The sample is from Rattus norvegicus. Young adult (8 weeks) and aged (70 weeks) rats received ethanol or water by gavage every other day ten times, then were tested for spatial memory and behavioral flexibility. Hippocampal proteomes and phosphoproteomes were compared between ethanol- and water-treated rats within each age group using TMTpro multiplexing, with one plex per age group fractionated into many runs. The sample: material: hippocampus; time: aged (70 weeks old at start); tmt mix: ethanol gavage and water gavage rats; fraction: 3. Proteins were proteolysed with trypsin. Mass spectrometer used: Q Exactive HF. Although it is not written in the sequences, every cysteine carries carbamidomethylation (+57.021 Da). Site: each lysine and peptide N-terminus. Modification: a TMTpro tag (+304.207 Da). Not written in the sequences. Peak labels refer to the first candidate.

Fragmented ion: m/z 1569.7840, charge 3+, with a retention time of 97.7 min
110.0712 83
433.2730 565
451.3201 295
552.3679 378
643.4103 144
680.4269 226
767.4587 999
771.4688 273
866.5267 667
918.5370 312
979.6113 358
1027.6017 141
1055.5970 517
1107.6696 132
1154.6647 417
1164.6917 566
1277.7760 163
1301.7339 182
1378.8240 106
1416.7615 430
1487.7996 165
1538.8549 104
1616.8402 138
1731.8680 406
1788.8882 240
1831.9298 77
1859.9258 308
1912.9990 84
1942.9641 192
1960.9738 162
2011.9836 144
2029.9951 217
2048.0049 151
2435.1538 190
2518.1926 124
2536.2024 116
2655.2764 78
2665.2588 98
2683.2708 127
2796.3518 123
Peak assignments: 451.3201 (y1 +K), 552.3679 (y2 +T), 680.4269 (y3 +Q), 767.4587 (y4 +S), 866.5267 (y5 +V), 979.6113 (y6 +I), 1107.6696 (y7 +Q), 1164.6917 (y8 +G), 1277.7760 (y9 +L), 1378.8240 (y10 +T), 1538.8549 (y11 +C), 1912.9990 (y15), 433.2730 (b1 +Q), 643.4103 (b3 +PL), 771.4688 (b4 +Q), 918.5370 (b5 +F), 1055.5970 (b6 +H), 1154.6647 (b7 +V), 1301.7339 (b8 +F), 1416.7615 (b9 +D), 1487.7996 (b10 +A), 1616.8402 (b11 +E), 1731.8680 (b12 +D), 1788.8882 (b13 +G), 1859.9258 (b14 +A), 1960.9738 (b15 +T), 2048.0049 (b16 +S), 1942.9641 (b15-18), 2029.9951 (b16-18), 2518.1926 (b21-17), 2665.2588 (b22-17), 1027.6017 (a6), 1831.9298 (a14), 110.0712 (imm. H)
Peptide call: QPLQFHVFDAEDGATSPSSDTFLGSTECTLGQIVSQTK, probability 0.99
PTMs: only the fixed ones
Chemical formula: C193[13C]14H322N48[15N]4O70S
Calculated monoisotopic mass: 4706.3307 Da
Intensity explained: 92%
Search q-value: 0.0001
Source protein: Copine-6 (Cpne6, A6KH05)
Residues: 85-122
Species: Rattus norvegicus
Neutral mass: 4706.330 Da
Stretches of unproven order: P2-L3, P17-L23, G24-E27